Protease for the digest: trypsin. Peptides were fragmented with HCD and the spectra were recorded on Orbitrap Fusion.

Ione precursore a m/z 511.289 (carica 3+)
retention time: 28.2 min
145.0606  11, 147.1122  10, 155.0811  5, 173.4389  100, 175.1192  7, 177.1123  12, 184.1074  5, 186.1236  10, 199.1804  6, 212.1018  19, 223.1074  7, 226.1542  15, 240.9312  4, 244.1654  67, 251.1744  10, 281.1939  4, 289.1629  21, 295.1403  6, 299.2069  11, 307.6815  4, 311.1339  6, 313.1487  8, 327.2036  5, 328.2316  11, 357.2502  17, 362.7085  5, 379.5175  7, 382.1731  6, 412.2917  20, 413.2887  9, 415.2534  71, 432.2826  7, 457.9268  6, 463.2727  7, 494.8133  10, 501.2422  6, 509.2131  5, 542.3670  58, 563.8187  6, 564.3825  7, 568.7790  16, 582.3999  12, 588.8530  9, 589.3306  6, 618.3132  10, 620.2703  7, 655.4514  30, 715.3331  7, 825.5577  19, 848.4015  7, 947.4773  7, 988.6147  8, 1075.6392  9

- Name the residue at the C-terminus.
  Lysine, written K.

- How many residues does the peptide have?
  It has 15 residues.

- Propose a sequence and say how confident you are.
  SGPNTSYGLLGKLPK
How sure: 99%

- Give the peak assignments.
    145.0606 b2
  147.1122 y1
  226.1542 y2-H2O
  244.1654 y2
  295.1403 int(PNT-H2O)
  299.2069 int(LGK)
  313.1487 int(PNT)
  328.2316 y6++
  357.2502 y3
  412.2917 int(LLGK)
  463.2727 y13+++
  494.8133 y9++
  542.3670 y5
  588.8530 y11++
  620.2703 int(PNTSYG)
  655.4514 y6
  825.5577 y8
  988.6147 y9
  1075.6392 y10